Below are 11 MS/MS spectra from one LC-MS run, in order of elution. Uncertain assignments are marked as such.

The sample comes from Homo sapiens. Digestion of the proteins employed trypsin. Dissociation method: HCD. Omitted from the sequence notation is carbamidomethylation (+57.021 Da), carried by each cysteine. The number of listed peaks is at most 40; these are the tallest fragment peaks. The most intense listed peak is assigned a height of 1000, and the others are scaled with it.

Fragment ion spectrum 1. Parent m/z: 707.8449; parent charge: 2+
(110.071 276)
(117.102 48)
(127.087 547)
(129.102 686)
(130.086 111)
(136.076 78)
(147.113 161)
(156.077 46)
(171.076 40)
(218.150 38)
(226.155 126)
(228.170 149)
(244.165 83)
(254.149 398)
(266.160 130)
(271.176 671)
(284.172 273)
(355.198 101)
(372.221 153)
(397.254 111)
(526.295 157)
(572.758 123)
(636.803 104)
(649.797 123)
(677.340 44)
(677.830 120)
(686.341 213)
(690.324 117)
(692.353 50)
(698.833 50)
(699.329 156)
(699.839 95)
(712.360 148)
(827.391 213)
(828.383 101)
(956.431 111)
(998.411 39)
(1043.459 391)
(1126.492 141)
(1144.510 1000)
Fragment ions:
147.11 y1 +K
284.17 y2 +H
397.25 y3 +L
526.30 y4 +E
712.36 y6 +AD
827.39 y7 +D
956.43 y8 +E
1043.46 y9 +S
1144.51 y10 +T
572.76 y10^2+
636.80 y11^2+ +K
271.18 b2 +(carb)-VK
372.22 b3 +T
129.10 y1-H2O
130.09 y1-NH3
266.16 y2-H2O
1126.49 y10-H2O
254.15 b2-NH3
355.20 b3-NH3
698.83 parent-H2O^2+
699.33 parent-NH3^2+
110.07 immonium H
What it could be:
  (carb)-VKTSEDADELHK (0.99)
Modified residues: carbamylation on the N-terminus
Elemental formula: C58H95N17O24
Monoisotopic mass: 1413.6736 Da
Observed mass: 1413.675 Da

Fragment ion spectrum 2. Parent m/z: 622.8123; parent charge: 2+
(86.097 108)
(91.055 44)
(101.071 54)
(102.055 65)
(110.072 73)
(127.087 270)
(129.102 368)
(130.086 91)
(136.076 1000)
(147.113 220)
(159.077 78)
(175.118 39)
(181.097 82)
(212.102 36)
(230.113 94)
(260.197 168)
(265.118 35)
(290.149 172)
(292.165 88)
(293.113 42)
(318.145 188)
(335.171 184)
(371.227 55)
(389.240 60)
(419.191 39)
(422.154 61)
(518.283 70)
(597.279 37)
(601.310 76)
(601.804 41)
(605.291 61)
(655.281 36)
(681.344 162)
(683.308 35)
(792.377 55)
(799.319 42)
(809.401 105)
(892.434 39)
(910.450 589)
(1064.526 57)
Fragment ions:
147.11 y1 +K
260.20 y2 +L
389.24 y3 +E
518.28 y4 +E
681.34 y5 +Y
809.40 y6 +Q
910.45 y7 +T
335.17 b2 +(carb)-YK
129.10 y1-H2O
130.09 y1-NH3
371.23 y3-H2O
792.38 y6-NH3
892.43 y7-H2O
318.15 b2-NH3
419.19 b3-NH3
212.10 int(TQ-H2O)
230.11 int(TQ)
265.12 int(YE-CO)
293.11 int(YE)
422.15 int(YEE)
86.10 immonium L/I
101.07 immonium Q
102.06 immonium E
136.08 immonium Y
What it could be:
  (carb)-YKTQYEELK (0.98)
Modified residues: carbamylation on the N-terminus
Elemental formula: C56H85N13O19
Monoisotopic mass: 1243.6085 Da
Observed mass: 1243.610 Da

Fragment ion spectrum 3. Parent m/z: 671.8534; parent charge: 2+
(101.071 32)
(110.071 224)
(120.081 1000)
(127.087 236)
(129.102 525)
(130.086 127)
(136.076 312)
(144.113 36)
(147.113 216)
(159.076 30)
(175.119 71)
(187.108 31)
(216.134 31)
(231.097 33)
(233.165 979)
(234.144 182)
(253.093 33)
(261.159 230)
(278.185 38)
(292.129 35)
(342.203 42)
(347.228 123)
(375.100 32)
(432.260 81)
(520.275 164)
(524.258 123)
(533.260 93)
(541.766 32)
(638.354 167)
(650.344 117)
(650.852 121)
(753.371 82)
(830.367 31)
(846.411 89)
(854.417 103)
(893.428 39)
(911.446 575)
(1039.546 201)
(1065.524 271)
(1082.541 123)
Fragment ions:
147.11 y1 +K
234.14 y2 +S
347.23 y3 +L
638.35 y5 +YQ
753.37 y6 +D
854.42 y7 +T
911.45 y8 +G
1039.55 y9 +K
520.28 y9^2+
432.26 b3 +(carb)-FIK
129.10 y1-H2O
130.09 y1-NH3
216.13 y2-H2O
893.43 y8-H2O
159.08 int(GT)
292.13 int(YQ)
101.07 immonium Q
120.08 immonium F
136.08 immonium Y
What it could be:
  (carb)-FIKGTDYQLSK (0.99)
Modified residues: carbamylation on the N-terminus
Elemental formula: C61H95N15O19
Monoisotopic mass: 1341.6929 Da
Observed mass: 1341.692 Da

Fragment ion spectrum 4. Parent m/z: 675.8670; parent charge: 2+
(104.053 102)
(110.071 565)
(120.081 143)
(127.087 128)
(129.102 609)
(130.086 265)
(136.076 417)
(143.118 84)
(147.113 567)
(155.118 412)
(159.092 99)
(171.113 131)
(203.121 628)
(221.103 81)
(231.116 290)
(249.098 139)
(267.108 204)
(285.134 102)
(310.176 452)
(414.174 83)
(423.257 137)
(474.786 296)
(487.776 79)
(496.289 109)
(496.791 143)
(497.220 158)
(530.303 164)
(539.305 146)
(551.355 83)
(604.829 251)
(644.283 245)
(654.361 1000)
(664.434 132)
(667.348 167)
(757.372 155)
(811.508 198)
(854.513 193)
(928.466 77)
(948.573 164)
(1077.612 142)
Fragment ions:
147.11 y1 +K
310.18 y2 +Y
423.26 y3 +L
551.36 y4 +K
664.43 y5 +I
811.51 y6 +F
948.57 y7 +H
474.79 y7^2+
1077.61 y8 +E
539.31 y8^2+
604.83 y9^2+ +M
928.47 b7
129.10 y1-H2O
130.09 y1-NH3
530.30 y8-H2O^2+
667.35 parent-NH3^2+
249.10 int(EH-H2O)
267.11 int(EH)
285.13 int(HF)
414.17 int(EHF)
104.05 immonium M
110.07 immonium H
120.08 immonium F
136.08 immonium Y
What it could be:
  (carb)-VMEHFIKLYK (0.99)
Modified residues: carbamylation on the N-terminus
Elemental formula: C64H99N15O15S
Monoisotopic mass: 1349.7166 Da
Observed mass: 1349.719 Da

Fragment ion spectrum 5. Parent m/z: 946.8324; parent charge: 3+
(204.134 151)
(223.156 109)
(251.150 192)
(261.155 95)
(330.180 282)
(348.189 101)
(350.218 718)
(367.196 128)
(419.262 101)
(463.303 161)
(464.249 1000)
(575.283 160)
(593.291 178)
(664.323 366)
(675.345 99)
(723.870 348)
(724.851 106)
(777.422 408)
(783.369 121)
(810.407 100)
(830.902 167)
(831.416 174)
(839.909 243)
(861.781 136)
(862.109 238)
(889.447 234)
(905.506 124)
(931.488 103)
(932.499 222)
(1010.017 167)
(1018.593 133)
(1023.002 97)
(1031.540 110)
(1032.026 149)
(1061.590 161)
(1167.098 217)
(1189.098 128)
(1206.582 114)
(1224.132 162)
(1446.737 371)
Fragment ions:
204.13 y2 +GK
367.20 y3 +Y
464.25 y4 +P
593.29 y5 +E
664.32 y6 +A
777.42 y7 +L
1061.59 y9 +LK(carb)
350.22 b3 +VIH
463.30 b4 +L
839.91 b16^2+
889.45 b17^2+ +V
1031.54 b19^2+ +LK(carb)
575.28 y5-H2O
931.49 y8-NH3
1023.00 y19-NH3^2+
830.90 b16-H2O^2+
223.16 int(IH-CO)
251.15 int(IH)
What it could be:
  VIHLSNLPHSGYSDSAVLK(carb)LAEPYGK (0.60)
  (carb)-VIHLSNLPHSGYSDSAVLKLAEPYGK (0.30)
Observed mass: 2837.475 Da

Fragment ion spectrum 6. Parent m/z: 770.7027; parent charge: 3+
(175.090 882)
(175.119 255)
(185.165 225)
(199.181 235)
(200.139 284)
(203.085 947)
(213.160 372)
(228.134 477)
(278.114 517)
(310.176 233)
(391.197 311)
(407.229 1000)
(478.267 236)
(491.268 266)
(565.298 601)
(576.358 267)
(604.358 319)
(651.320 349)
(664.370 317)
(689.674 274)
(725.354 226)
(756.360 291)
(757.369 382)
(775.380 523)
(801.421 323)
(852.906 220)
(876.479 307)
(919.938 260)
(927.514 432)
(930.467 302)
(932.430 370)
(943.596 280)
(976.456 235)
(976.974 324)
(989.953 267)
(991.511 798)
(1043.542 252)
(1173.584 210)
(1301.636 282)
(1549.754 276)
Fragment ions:
310.18 y2 +YK
407.23 y3 +P
478.27 y4 +A
565.30 y5 +S
664.37 y6 +V
801.42 y7 +H
930.47 y8 +E
1043.54 y9 +L
1301.64 y11 +EE
651.32 y11^2+
1549.75 y13 +TF
775.38 y13^2+
976.46 y16^2+ +NCK
What it could be:
  (carb)-AMLNCKTFEELEHVSAPYK (0.95)
Modified residues: carbamylation on the N-terminus
Elemental formula: C101H156N26O32S2
Monoisotopic mass: 2309.0820 Da
Observed mass: 2309.086 Da

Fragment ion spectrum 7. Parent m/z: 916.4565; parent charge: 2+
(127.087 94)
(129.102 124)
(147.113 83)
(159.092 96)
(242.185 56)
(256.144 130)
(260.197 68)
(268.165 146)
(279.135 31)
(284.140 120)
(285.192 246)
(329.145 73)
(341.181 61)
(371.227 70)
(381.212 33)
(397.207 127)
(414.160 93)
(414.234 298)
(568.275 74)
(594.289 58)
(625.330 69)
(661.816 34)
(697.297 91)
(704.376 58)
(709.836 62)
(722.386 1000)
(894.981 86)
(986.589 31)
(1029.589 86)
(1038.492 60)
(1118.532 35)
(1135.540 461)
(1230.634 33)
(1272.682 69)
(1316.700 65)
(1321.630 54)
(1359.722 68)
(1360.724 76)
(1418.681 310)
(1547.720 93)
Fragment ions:
147.11 y1 +K
381.21 y3 +SF
625.33 y5 +PF
722.39 y6 +P
1038.49 y9 +NSD
1135.54 y10 +P
568.28 y10^2+
1321.63 y11 +W
1418.68 y12 +P
709.84 y12^2+
1547.72 y13 +E
285.19 b2 +(carb)-LK
414.23 b3 +E
704.38 y6-H2O
1118.53 y10-NH3
268.17 b2-NH3
397.21 b3-NH3
129.10 a1
256.14 int(PW-CO)
284.14 int(PW)
414.16 int(PNSD)
697.30 int(PWPNSD)
159.09 immonium W
What it could be:
  (carb)-LKEPWPNSDPPFSFK (0.99)
Modified residues: carbamylation on the N-terminus
Elemental formula: C87H122N20O24
Monoisotopic mass: 1830.8941 Da
Observed mass: 1830.898 Da

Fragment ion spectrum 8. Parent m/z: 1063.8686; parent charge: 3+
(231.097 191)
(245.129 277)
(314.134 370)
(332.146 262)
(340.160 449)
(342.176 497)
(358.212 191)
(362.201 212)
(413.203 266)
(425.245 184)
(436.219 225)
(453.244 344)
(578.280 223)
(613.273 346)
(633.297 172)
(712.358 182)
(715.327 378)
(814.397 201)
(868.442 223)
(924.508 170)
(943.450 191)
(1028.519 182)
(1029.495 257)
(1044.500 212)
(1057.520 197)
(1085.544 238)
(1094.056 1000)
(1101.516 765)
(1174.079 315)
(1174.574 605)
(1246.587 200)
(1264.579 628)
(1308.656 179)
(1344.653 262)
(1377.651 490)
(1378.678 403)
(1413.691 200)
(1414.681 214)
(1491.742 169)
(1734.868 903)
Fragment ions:
362.20 y3 +TNK
578.28 y5 +TD
715.33 y6 +H
814.40 y7 +V
943.45 y8 +E
1044.50 y9 +T
1101.52 y10 +G
1264.58 y11 +Y
1377.65 y12 +L
1734.87 y15 +PFL
1094.06 y20^2+
1174.08 y21^2+ +C
231.10 b2 +TE
332.15 b3 +T
1414.68 b25^2+
1246.59 y11-H2O
1085.54 y20-NH3^2+
314.13 b3-H2O
413.20 b4-H2O
712.36 b6-H2O
245.13 int(PF)
340.16 int(PGGQ)
358.21 int(LPF)
453.24 int(PGGQL)
1174.57 y21^2+ iso1
What it could be:
  TETVQK(carb)LCPGGQLPFLLYGTEVHTDTNK (0.99)
Modified residues: carbamylation on K6
Elemental formula: C140H221N37O46S
Monoisotopic mass: 3188.5812 Da
Observed mass: 3188.584 Da

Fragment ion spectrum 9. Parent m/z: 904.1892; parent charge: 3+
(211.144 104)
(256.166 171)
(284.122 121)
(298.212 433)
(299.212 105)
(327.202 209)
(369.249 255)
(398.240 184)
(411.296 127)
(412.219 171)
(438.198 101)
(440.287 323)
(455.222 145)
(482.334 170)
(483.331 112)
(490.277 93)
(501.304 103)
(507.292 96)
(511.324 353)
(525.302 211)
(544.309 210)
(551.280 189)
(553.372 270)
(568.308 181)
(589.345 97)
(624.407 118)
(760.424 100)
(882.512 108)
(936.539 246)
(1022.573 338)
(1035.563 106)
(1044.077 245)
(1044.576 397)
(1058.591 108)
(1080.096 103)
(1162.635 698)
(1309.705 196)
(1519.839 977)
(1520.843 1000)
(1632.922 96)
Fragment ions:
490.28 y4
589.35 y5 +V
936.54 y8 +PLH
1162.64 y10 +PE
1309.71 y11 +F
1519.84 y13 +PL
760.42 y13^2+
1632.92 y14 +L
1044.08 y18^2+
298.21 b3 +AII
411.30 b4 +L
482.33 b5 +A
553.37 b6 +A
624.41 b7 +A
1035.56 y18-NH3^2+
211.14 int(LP)
256.17 int(LAA)
284.12 int(PGE)
327.20 int(LAAA)
369.25 int(ILAA)
455.22 int(PGEK(carb))
568.31 int(PGEK(carb)L)
1044.58 y18^2+ iso1
1520.84 y13 iso1
What it could be:
  AIILAAAPGEK(carb)LPLFPEPLHVFAPR (0.99)
Modified residues: carbamylation on K11
Elemental formula: C130H204N32O31
Monoisotopic mass: 2709.5370 Da
Observed mass: 2709.546 Da

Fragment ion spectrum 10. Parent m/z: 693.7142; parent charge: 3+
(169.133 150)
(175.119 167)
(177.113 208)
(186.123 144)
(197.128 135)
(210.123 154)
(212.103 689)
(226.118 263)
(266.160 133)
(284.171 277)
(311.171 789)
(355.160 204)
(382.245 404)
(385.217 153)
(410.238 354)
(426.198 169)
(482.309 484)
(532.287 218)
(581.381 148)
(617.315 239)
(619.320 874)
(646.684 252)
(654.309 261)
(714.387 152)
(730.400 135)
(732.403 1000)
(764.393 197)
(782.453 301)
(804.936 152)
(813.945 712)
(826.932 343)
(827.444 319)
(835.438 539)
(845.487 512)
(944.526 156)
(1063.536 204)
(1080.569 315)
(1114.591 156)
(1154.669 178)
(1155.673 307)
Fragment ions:
284.17 y2 +HK
385.22 y3 +T
532.29 y4 +F
619.32 y5 +S
732.40 y6 +L
845.49 y7 +L
813.95 y14^2+
266.16 y2-H2O
714.39 y6-H2O
804.94 y14-H2O^2+
311.17 int(PNV)
355.16 int(PQE)
426.20 int(PQEA)
654.31 int(PQEALD)
What it could be:
  (carb)-VPNVPQEALDKLLSFTHK (0.75)
  VPNVPQEALDK(carb)LLSFTHK (0.15)
Observed mass: 2078.121 Da

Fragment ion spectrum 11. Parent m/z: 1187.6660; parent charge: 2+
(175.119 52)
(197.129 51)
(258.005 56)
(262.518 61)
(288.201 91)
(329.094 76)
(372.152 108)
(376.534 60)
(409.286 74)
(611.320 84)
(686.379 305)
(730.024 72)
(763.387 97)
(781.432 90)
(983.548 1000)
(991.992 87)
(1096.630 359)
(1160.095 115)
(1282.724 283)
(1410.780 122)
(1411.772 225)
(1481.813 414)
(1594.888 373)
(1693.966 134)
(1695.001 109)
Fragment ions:
175.12 y1 +R
288.20 y2 +L
686.38 y6
983.55 y9 +PSL
1096.63 y10 +L
1282.72 y11 +W
1410.78 y12 +Q
1481.81 y13 +A
1594.89 y14 +L
1693.97 y15 +V
372.15 b3 +NEQ
763.39 b7-NH3
197.13 int(PV)
What it could be:
  NEQPVLVLAQWLPSLPTAELR (0.99)
Modified residues: none
Elemental formula: C109H176N28O31
Monoisotopic mass: 2373.3056 Da
Observed mass: 2373.317 Da